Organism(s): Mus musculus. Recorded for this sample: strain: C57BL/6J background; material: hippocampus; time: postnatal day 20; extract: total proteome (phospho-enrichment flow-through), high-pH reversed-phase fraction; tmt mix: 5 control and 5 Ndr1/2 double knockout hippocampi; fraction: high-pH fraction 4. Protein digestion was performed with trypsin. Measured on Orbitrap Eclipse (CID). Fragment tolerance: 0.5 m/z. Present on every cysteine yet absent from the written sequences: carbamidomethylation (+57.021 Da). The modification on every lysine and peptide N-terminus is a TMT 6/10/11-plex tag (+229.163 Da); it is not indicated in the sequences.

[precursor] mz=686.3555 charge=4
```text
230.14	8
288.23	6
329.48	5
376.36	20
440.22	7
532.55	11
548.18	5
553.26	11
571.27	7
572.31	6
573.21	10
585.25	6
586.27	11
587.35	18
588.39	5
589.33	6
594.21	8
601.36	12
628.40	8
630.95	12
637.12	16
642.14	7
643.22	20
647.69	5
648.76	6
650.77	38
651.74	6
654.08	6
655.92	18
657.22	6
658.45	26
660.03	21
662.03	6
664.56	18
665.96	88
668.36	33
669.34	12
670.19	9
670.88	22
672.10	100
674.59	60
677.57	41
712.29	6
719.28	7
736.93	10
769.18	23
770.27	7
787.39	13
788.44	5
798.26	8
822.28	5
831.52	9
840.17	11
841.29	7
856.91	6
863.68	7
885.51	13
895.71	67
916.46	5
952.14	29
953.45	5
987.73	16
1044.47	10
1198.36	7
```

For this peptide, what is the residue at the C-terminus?
Arginine (R).

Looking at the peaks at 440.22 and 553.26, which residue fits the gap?
Subtraction gives 113.04, which matches the residue mass of leucine or isoleucine (L/I) (113.08).

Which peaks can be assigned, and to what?
440.22 y3 | 553.26 y4 | 769.18 y6 | 953.45 y8 | 585.25 y10^2+ | 719.28 y18^3+ | 736.93 b10^2+ | 895.71 b13^2+ | 952.14 b14^2+ | 987.73 b15^2+ | 571.27 b3-17 | 787.39 b11^2+ or a5 | 770.27 y6 isotope

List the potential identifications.
TQELNMLREQTSELASELQHR, secure, 99%

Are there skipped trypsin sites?
Total missed: 1 (after R8).

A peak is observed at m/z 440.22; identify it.
It is y3 at m/z 440.22: the last 3 residues (QHR), charge 1+.

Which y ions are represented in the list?
y3, y4, y6, y8, y10 and y18.

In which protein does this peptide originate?
GRIP1-associated protein 1 (Gripap1, Q8VD04), residues 318 to 338.